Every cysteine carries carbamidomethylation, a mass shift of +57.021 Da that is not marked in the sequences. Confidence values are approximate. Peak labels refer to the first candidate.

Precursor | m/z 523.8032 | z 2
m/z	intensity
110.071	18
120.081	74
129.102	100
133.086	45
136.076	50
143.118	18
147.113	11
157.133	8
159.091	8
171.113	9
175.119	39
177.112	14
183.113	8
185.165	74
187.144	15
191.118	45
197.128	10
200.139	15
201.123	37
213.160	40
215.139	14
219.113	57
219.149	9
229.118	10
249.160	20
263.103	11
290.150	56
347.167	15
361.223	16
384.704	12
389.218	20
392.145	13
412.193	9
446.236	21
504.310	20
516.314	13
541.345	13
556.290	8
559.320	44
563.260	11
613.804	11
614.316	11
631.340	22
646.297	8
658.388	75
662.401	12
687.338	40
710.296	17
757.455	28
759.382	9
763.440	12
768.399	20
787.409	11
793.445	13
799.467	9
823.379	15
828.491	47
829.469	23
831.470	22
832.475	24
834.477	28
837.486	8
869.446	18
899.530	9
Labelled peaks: 175.119 [y1] | 347.167 [y3] | 446.236 [y4] | 559.320 [y5] | 658.388 [y6] | 828.491 [y8] | 899.530 [y9] | 219.113 [b2] | 290.150 [b3] | 389.218 [b4] | 757.455 [b8] | 191.118 [a2] | 361.223 [a4] | 120.081 [imm F]
Candidate: FAAVVIVGDR
Reliability: firm
Molecular formula: C48H79N13O13 | Calculated mass: 1045.5920 Da | Error: -0.2 ppm | Share of listed intensity explained: 36% | Backbone bonds with an ion: 9 of 9 | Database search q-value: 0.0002

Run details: The enzyme used for digestion was trypsin. Spectra were recorded on Orbitrap Fusion using HCD fragmentation.